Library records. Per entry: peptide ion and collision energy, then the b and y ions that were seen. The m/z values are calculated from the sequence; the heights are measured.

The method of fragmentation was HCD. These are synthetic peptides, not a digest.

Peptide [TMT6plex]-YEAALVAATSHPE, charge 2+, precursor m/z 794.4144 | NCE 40
148.060 2 y1
245.113 56 y2
382.172 5 y3
393.234 9 b1
469.204 1 y4
522.276 17 b2
593.313 20 b3
664.350 69 b4
777.434 100 b5
876.503 48 b6
947.540 29 b7
1018.577 13 b8
1119.625 3 b9

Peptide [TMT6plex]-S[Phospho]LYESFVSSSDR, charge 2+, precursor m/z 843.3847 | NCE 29
175.119 100 y1
290.146 10 y2
397.169 52 b1
464.210 9 y4
551.242 29 y5
650.310 16 y6
673.316 17 b3
797.379 15 y7
884.411 40 y8
1013.453 25 y9
1135.527 17 b7
1176.517 30 y10
1289.601 48 y11
1511.650 8 b11

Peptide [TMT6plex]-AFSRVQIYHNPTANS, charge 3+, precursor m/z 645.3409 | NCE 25
220.093 10 y2
291.130 3 y3
489.230 30 y5
516.314 2 b7++
597.845 5 b8++
603.273 8 y6
666.375 40 b9++
723.396 100 b10++
822.446 10 b12++
857.965 18 b13++

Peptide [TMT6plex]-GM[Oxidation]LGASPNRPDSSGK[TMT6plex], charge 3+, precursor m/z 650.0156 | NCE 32
565.303 40 b9++
607.361 100 y4
671.343 80 b11++
701.368 20 y12++
762.402 20 b6
819.441 60 y6

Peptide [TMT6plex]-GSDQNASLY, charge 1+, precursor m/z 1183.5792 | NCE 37
287.192 9 b1
374.224 10 b2
489.251 100 b3
617.309 27 b4
731.352 58 b5
802.389 26 b6
889.421 21 b7
1002.505 3 b8

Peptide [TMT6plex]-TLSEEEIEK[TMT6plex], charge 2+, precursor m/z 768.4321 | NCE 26
331.218 76 b1
376.276 100 y1
444.302 64 b2
505.318 64 y2
531.334 36 b3
618.402 48 y3
660.377 48 b4
747.445 52 y4
789.419 46 b5
876.488 48 y5
918.462 61 b6
1005.530 27 y6
1031.546 44 b7
1092.562 70 y7
1160.588 57 b8
1205.646 46 y8